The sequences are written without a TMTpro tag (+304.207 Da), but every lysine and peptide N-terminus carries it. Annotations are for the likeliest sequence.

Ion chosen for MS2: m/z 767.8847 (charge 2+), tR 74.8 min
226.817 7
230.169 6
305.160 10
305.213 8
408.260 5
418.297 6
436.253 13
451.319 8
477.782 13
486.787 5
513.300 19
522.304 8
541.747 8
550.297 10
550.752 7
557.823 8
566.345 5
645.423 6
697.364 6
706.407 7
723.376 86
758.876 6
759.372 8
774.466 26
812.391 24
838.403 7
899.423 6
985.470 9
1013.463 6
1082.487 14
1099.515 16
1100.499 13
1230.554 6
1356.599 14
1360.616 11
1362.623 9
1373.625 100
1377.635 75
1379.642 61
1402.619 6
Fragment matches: y4+ (522.30) | y6+ (723.38) | y7+ (838.40) | y8+ (985.47) | y9+ (1099.52) | b1+ (436.25) | b2+ (550.30) | b3+ (697.36) | b4+ (812.39) | b5+ (899.42) | b6+ (1013.46) | b7+ (1100.50) | y2-NH3+ (305.16) | y9-NH3++ (541.75) | b7-H2O+ (1082.49) | a1+ (408.26) | prec-H2O++ (758.88) | prec-NH3++ (759.37) | cleaved tag (305.21)
Best match: MNFDSNSLFR
P(correct): 99%
Other possibilities: none found
Modified residues: only the fixed ones
Formula: C61[13C]7H104N16[15N]2O20S
Monoisotopic mass: 1533.7571 Da
Precursor mass error: -1.4 ppm
Intensity explained: 39%
Bond coverage: 7 of 9
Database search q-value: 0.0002
Source protein: Succinate--CoA ligase [ADP-forming] subunit beta (sucC, Q6MGW1)
Location: 216-225
Protein's organism: Bdellovibrio bacteriovorus
Measured neutral mass: 1533.755 Da
Order not shown by the fragments: L8-R10

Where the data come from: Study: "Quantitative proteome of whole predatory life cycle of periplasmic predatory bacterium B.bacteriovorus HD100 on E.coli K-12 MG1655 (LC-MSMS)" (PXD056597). Source species: Bdellovibrio bacteriovorus HD100. Cell pellets boiled in SDS/DTT, SP3 cleanup, trypsin digestion, TMTpro 18-plex labelling with pooled reference, high-pH reversed-phase prefractionation into 9 pools, nano-LC C18 DDA on Orbitrap with HCD. The digestion used trypsin. The mass spectrometer used for acquisition was Orbitrap Fusion Lumos.